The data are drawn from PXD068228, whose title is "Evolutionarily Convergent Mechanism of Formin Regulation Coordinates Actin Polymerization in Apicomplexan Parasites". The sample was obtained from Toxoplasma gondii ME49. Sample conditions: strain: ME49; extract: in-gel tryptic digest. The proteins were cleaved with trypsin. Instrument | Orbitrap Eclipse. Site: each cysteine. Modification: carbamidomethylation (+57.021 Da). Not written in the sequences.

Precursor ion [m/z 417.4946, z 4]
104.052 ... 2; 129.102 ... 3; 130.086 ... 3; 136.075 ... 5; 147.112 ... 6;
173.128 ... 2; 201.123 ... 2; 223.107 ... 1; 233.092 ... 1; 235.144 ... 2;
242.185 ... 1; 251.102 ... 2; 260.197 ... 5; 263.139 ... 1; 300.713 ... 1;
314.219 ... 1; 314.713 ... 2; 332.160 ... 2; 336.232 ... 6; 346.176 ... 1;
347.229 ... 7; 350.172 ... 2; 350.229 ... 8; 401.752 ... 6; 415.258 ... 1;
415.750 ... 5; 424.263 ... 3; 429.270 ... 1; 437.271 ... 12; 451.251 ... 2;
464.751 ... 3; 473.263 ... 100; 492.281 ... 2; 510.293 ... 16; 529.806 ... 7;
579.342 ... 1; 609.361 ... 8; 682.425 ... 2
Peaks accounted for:
104.052	imm. M
129.102	y1-H2O
130.086	y1-NH3
136.075	imm. Y
147.112	y1
173.128	int. TV-CO
201.123	int. TV
223.107	int. YS-CO
233.092	int. YS-H2O
235.144	int. VY-CO
242.185	y2-H2O
251.102	int. YS
260.197	y2
263.139	int. VY
314.713	b5^2+
332.160	int. VYS-H2O
347.229	y3
350.172	int. VYS
350.229	b6^2+
415.750	b7^2+
464.751	b8-NH3^2+
473.263	b8^2+
492.281	y4-H2O
510.293	y4
529.806	b9^2+
579.342	b10^2+
609.361	y5
682.425	b6-NH3
Match: RK(me3)TVTAMDIVYSLK
Confidence in the match: favoured, 80%
Neutral mass: 1665.949 Da